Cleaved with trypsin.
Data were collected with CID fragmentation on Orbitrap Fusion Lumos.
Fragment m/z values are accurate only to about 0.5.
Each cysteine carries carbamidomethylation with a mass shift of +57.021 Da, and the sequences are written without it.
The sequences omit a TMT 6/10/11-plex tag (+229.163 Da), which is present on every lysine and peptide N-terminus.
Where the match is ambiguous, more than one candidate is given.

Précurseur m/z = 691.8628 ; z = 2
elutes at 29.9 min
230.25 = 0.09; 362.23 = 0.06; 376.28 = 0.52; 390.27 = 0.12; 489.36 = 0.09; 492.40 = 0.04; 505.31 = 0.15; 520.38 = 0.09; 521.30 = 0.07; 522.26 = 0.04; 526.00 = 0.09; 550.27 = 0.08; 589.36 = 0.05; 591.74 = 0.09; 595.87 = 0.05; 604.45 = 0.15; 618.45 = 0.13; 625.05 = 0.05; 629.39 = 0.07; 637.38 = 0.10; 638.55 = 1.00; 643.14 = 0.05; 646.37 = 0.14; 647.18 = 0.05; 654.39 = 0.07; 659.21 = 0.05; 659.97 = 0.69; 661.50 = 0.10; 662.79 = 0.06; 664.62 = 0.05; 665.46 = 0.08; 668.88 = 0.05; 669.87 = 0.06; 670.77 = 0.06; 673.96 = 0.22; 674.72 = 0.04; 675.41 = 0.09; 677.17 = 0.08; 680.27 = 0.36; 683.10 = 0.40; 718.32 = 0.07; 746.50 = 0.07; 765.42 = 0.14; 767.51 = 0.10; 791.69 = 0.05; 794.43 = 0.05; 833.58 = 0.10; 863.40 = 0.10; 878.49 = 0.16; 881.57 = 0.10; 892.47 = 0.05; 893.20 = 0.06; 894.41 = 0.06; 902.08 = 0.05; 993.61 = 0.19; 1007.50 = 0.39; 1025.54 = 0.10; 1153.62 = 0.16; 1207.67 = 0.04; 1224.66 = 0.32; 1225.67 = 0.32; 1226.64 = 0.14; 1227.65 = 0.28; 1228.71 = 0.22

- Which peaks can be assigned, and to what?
  y1 +K: 376.28
y2 +E: 505.31
y3 +L: 618.45
y4 +Q: 746.50
y5 +S: 833.58
y6 +C: 993.61
b1 +C: 390.27
b2 +C: 550.27
b3 +S: 637.38
b4 +Q: 765.42
b5 +L: 878.49
b6 +E: 1007.50
a1: 362.23
prec-H2O++: 683.10

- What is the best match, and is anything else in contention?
  1. CCSQLEK, probability 99%

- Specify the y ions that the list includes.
  y1, y2, y3, y4, y5 and y6.